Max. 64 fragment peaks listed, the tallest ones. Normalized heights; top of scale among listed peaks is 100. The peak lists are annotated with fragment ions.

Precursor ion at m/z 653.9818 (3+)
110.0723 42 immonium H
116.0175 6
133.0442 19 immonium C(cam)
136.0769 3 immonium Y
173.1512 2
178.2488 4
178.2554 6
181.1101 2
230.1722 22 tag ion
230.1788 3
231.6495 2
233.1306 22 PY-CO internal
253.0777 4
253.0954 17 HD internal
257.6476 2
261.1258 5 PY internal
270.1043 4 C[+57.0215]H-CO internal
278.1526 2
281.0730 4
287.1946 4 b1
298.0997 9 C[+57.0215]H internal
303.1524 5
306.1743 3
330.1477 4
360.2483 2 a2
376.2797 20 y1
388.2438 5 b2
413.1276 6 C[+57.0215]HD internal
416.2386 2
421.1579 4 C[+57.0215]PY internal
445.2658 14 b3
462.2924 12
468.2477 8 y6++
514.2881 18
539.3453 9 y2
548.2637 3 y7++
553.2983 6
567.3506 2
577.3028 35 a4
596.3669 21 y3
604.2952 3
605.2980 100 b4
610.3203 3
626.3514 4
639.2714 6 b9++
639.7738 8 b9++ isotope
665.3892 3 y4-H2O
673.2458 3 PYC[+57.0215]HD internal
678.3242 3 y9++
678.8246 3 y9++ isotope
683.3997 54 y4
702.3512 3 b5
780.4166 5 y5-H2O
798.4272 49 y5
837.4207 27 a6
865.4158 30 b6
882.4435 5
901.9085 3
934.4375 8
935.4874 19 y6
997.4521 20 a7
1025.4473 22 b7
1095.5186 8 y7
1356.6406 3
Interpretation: [+229.1629]-GTGC[+57.0215]PYC[+57.0215]HDSGYK[+229.1629] [99%]
Formula: C78[13C]8H128N20[15N]2O26S2
Calculated monoisotopic mass: 1958.9021 Da
Mass error: +11.0 ppm
Intensity explained: 84%
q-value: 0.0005
Protein match: Type II secretion system protein E (Dhaf_3555, B8FQB2)
Organism: Desulfitobacterium hafniense
Stretches of unproven order: none

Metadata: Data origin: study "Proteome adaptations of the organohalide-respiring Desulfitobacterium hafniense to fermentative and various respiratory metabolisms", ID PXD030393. Origin (species): Desulfitobacterium hafniense DCB-2. Sample conditions: strain: DCB-2; material: cells; extract: OFF-Gel peptide fraction; fraction: 09. Protease used: trypsin. MS2 spectra: HCD, acquired on Orbitrap Fusion Lumos.